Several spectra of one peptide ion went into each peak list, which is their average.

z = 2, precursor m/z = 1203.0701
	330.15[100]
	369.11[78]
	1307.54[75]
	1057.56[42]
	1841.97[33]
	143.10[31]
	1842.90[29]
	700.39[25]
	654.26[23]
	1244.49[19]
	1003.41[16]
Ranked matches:
1) AVSELPVSSDIWM[Oxidation]GYTSYLDR [low, 55%]
2) none of these [low, 45%]
Peak annotations:
ion	m/z
y10	1307.54
y10²⁺	654.26
b4-H2O	369.11
a2	143.10

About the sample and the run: The sample was sourced from Zea mays. Fragmentation by HCD. Fragments were measured at unit resolution, so match them within 0.5 m/z.